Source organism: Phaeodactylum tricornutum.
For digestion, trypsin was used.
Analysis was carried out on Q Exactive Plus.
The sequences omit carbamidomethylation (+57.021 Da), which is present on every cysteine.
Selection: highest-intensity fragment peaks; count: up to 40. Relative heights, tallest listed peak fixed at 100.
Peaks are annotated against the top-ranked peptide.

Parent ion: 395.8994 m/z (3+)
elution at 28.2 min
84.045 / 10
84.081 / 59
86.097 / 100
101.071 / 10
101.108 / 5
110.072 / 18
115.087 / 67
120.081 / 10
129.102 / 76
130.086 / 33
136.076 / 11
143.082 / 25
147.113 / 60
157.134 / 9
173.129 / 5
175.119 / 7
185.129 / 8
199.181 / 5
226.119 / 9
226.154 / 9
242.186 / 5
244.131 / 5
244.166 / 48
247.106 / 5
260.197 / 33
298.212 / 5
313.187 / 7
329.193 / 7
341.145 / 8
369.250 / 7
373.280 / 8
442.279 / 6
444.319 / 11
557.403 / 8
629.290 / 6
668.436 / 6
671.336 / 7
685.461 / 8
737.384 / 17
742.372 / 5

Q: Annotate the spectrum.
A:
147.113	y1
260.197	y2
373.280	y3
444.319	y4
557.403	y5
685.461	y6
143.082	b2
629.290	b6
742.372	b7
129.102	y1-H2O
130.086	y1-NH3
242.186	y2-H2O
668.436	y6-NH3
115.087	a2
157.134	internal LA-CO
185.129	internal LA
244.131	internal DK
298.212	internal LAI
313.187	internal QLA
84.045	imm Q-NH3
84.081	imm K-NH3
86.097	imm L/I
101.071	imm Q
101.108	imm K

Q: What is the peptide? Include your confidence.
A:
* AADDKQLAILK, probability 99%

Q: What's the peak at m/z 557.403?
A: The peak at m/z 557.403 comes from y5, that is, the last 5 residues (LAILK), charge 1+.

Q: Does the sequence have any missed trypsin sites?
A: Number missed: 1, directly after K5.

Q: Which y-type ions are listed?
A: y1, y2, y3, y4, y5 and y6.

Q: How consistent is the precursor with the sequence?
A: Calculated m/z 395.8994 implies an error of -0.1 ppm.